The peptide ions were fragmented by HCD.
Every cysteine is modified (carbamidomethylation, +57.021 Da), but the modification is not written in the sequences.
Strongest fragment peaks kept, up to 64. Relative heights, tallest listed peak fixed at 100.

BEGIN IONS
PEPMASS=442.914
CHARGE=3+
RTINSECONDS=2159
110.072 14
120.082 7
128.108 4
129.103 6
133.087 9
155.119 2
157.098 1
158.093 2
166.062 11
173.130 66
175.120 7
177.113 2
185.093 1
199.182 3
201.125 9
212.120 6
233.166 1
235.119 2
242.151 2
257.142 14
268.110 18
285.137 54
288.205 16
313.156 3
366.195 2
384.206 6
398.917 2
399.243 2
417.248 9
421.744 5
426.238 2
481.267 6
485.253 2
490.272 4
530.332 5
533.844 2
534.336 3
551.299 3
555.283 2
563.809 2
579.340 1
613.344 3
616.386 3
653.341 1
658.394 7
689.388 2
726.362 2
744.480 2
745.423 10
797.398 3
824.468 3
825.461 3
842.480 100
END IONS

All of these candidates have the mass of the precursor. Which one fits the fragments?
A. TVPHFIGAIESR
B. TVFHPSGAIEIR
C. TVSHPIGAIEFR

Option B: TVFHPSGAIEIR. Per candidate, the matched b and y ions number 5 for A, 15 for B and 4 for C.

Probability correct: 99%
Peaks accounted for: 110.072 (H immonium), 120.082 (F immonium), 157.098 (int. PS-CO), 158.093 (y1-NH3), 173.130 (a2), 175.120 (y1), 185.093 (int. PS), 201.125 (b2), 235.119 (int. HP), 242.151 (int. GAI), 257.142 (int. FH-CO), 285.137 (int. FH), 288.205 (y2), 313.156 (int. PSGA), 384.206 (int. VFH), 417.248 (y3), 421.744 (y8 2+), 426.238 (int. PSGAI), 481.267 (y9-H2O 2+), 485.253 (b4), 490.272 (y9 2+), 530.332 (y4), 555.283 (int. PSGAIE), 563.809 (y10 2+), 613.344 (y11 2+), 658.394 (y6), 726.362 (b7), 745.423 (y7), 797.398 (b8), 824.468 (y8-H2O), 842.480 (y8)